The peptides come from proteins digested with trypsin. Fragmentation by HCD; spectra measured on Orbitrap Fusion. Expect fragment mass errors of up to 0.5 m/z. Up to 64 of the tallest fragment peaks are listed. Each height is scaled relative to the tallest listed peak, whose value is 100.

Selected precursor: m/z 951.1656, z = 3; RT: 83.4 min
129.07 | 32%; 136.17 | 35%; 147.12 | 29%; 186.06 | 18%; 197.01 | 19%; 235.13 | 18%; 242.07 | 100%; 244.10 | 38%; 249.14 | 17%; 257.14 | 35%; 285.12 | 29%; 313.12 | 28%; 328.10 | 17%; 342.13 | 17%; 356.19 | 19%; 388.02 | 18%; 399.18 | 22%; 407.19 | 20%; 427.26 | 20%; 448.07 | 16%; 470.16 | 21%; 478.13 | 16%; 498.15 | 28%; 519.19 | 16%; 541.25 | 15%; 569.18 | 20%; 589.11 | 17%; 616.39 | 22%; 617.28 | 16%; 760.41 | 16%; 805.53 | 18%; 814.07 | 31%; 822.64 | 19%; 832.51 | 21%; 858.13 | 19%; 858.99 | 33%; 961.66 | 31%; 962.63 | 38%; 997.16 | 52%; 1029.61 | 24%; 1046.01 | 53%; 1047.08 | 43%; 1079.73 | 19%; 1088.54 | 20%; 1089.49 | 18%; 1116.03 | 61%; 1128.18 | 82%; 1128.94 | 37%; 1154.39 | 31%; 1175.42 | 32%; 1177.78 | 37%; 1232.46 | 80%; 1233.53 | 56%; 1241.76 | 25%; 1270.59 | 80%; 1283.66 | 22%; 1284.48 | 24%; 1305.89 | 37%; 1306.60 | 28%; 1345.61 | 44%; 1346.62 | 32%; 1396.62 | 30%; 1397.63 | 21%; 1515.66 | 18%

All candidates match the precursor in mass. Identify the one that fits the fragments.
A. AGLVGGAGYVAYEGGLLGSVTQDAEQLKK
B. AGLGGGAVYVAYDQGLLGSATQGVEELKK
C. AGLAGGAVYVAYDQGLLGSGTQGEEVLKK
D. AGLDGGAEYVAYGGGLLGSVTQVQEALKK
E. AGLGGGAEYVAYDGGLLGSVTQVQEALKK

The peptide is AGLAGGAVYVAYDQGLLGSGTQGEEVLKK (C). b and y ion matches: 7 for A, 7 for B, 24 for C, 6 for D and 7 for E.

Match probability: 99%
Matched peaks: [(147.12, "y1 +K"), (388.02, "y3 +LK"), (244.10, "y4²⁺ +V"), (616.39, "y5 +E"), (1088.54, "y10"), (1175.42, "y11 +S"), (1345.61, "y13 +LG"), (1515.66, "y15 +GL"), (822.64, "y16²⁺ +Q"), (997.16, "y19²⁺ +AYD"), (1128.18, "y21²⁺ +YV"), (1177.78, "y22²⁺ +V"), (1241.76, "y24²⁺ +GA"), (1270.59, "y25²⁺ +G"), (1305.89, "y26²⁺ +A"), (242.07, "b3 +AGL"), (313.12, "b4 +A"), (427.26, "b6 +GG"), (498.15, "b7 +A"), (760.41, "b9 +VY"), (257.14, "y2-H2O"), (285.12, "a4"), (342.13, "a5"), (399.18, "a6"), (569.18, "a8"), (129.07, "b2 or y1-H2O"), (470.16, "y4-NH3 or a7"), (961.66, "y18²⁺ or b21²⁺"), (1232.46, "y12 or b26²⁺"), (136.17, "imm Y"), (1346.62, "y13+i")]